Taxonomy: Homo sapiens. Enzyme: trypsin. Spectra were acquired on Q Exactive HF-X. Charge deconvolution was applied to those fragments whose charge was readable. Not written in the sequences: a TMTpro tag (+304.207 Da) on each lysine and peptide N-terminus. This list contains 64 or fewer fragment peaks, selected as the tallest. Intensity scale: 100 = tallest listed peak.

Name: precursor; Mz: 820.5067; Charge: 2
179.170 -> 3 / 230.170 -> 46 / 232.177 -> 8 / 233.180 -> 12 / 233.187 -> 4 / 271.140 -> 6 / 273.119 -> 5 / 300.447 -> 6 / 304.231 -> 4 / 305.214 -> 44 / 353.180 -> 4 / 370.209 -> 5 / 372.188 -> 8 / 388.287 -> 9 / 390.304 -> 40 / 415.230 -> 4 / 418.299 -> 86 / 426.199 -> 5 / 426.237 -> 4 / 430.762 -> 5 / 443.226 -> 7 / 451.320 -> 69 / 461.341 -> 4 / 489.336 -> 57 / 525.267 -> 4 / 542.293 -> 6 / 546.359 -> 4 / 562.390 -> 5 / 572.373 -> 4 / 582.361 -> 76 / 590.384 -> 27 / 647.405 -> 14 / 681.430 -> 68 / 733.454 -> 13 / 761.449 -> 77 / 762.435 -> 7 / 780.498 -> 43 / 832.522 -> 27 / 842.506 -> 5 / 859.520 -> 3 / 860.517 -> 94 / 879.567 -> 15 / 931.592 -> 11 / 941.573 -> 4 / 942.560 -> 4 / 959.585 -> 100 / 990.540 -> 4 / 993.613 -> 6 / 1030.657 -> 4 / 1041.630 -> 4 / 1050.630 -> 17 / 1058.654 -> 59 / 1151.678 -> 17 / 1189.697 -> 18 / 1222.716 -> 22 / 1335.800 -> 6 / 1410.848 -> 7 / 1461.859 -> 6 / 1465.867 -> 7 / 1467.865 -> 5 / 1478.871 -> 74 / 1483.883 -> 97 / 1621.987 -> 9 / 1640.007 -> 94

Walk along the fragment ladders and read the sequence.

In neutral form, the 2+ precursor at m/z 820.5067 has a mass of 1638.999 Da.

The y series goes from the C-terminus, and its starting value is water plus a proton (19.018):
y1 451.320: +432.302 = K(+304.21)
y2 582.361: +131.041 = M
y3 681.430: +99.069 = V
y4 780.498: +99.068 = V
y5 879.567: +99.069 = V
y6 993.613: +114.046 = N
y7 1050.630: +57.017 = G
y8 1151.678: +101.048 = T
y9 1222.716: +71.038 = A
Last y ion to whole peptide (MH+): 417.29 = L/I with the terminal +304.21

b ladder, starting at 1.007 for a proton, read from the N-terminus:
b1 418.299: +417.292 = L/I with the terminal +304.21
b2 489.336: +71.037 = A
b3 590.384: +101.048 = T
b4 647.405: +57.021 = G
b5 761.449: +114.044 = N
b6 860.517: +99.068 = V
b7 959.585: +99.068 = V
b8 1058.654: +99.069 = V
b9 1189.697: +131.043 = M
From the final b ion to the full peptide (MH+, water subtracted): 432.30 = K(+304.21)

LATGNVVVMK, calculated mass 1638.999 Da, is the peptide that was matched. These steps cannot tell L from I.

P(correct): 0.99
Peak assignments:
| m/z | ion |
|---|---|
| 271.14 | internal GNV |
| 273.12 | internal TGN |
| 305.21 | cleaved tag |
| 370.21 | internal GNVV |
| 372.19 | internal TGNV |
| 390.30 | a1 |
| 418.30 | b1 |
| 451.32 | y1 |
| 461.34 | a2 |
| 489.34 | b2 |
| 562.39 | a3 |
| 572.37 | b3-H2O |
| 582.36 | y2 |
| 590.38 | b3 |
| 647.41 | b4 |
| 681.43 | y3 |
| 733.45 | a5 |
| 761.45 | b5 |
| 780.50 | y4 |
| 832.52 | a6 |
| 842.51 | b6-H2O |
| 860.52 | b6 |
| 879.57 | y5 |
| 931.59 | a7 |
| 941.57 | b7-H2O |
| 942.56 | b7-NH3 |
| 959.59 | b7 |
| 993.61 | y6 |
| 1030.66 | a8 |
| 1041.63 | b8-NH3 |
| 1050.63 | y7 |
| 1058.65 | b8 |
| 1151.68 | y8 |
| 1189.70 | b9 |
| 1222.72 | y9 |
| 1640.01 | prec |